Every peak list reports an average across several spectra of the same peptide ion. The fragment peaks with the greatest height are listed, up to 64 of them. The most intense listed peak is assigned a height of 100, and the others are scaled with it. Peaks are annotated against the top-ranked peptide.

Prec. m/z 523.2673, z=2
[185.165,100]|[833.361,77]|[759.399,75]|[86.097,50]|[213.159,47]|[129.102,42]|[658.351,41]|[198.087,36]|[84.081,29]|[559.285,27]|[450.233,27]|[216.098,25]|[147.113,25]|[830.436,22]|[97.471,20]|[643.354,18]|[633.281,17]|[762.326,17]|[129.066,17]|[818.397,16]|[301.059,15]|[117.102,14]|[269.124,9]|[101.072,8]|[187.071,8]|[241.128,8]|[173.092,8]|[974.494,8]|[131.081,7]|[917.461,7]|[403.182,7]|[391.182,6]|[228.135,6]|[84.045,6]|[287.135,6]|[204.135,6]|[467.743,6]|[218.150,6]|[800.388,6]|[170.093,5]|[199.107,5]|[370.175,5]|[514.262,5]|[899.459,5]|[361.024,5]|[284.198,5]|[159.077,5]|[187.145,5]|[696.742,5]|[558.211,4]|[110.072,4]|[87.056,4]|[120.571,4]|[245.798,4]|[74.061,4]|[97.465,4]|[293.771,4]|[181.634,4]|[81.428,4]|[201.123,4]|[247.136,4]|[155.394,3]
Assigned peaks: 403.182 = y4, 559.285 = y5, 658.351 = y6, 759.399 = y7, 830.436 = y8, 917.461 = y9, 974.494 = y10, 129.066 = b2, 216.098 = b3, 287.135 = b4, 643.354 = b7, 187.071 = y2-H2O, 899.459 = y9-H2O, 450.233 = y9-H2O^2+, 198.087 = b3-H2O, 269.124 = b4-H2O, 370.175 = b5-H2O, 101.072 = a2, 514.262 = prec-H2O^2+, 74.061 = Imm-T, 84.045 = Imm-E-H2O
Candidate sequences:
1. AGSATVRPTEG (prob. 0.99)
Modifications: none | Explained intensity: 38% | From protein: Outer membrane protein W (ompW, P0A915) | Residues: 31-41

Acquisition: Organism of origin: Escherichia coli. The fragmentation method was HCD.